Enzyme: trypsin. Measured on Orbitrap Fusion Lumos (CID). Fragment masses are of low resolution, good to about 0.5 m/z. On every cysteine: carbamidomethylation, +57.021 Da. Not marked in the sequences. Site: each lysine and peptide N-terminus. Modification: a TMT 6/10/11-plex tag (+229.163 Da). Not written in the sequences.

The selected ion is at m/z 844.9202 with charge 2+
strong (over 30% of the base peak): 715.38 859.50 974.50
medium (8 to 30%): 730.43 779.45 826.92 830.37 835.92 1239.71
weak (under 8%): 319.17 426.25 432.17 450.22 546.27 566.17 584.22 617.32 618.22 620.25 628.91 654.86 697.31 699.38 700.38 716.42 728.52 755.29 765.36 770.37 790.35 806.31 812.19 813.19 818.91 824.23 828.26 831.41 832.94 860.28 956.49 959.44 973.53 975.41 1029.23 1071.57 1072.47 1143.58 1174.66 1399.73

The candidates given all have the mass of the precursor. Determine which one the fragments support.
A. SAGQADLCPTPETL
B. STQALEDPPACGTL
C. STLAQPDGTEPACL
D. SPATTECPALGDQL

Answer: B

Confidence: 0.99
Marked peaks:
  450.22 y4
  715.38 y7
  830.37 y8
  959.44 y9
  1072.47 y10
  1143.58 y11
  546.27 b3
  617.32 b4
  730.43 b5
  859.50 b6
  974.50 b7
  1071.57 b8
  1239.71 b10
  1399.73 b11
  697.31 y7-H2O
  956.49 b7-H2O
  835.92 precursor-H2O++
  716.42 y7 13C
  975.41 b7 13C